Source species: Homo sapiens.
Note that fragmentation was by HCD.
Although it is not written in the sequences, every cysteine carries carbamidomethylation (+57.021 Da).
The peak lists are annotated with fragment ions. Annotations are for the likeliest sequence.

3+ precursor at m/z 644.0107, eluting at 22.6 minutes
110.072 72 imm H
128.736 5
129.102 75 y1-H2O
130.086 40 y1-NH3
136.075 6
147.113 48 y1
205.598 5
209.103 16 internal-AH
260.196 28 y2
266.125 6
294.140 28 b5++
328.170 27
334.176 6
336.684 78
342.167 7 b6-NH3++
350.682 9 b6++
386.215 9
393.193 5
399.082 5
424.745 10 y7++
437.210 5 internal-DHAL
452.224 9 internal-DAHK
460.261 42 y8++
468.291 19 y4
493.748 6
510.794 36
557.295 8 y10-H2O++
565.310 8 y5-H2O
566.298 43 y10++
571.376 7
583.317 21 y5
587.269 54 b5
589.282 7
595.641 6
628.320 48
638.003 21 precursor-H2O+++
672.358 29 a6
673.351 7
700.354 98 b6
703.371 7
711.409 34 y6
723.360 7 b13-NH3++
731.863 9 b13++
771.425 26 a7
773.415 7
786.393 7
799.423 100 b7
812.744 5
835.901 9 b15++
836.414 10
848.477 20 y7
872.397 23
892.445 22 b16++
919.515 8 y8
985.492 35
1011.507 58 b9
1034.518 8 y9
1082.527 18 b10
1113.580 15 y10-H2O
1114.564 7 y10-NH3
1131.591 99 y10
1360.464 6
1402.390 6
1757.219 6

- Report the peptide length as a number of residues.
  A total of 17 residues.

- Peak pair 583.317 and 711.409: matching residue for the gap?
  Gap 128.092: lysine (K), residue mass 128.095.

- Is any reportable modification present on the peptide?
  Modifications to report: none.

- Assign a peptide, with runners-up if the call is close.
  GMRNQIVPDAHKDHALK
Match confidence: 0.99
Next best: none close

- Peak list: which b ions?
  b5, b6, b7, b9, b10, b13, b15 and b16.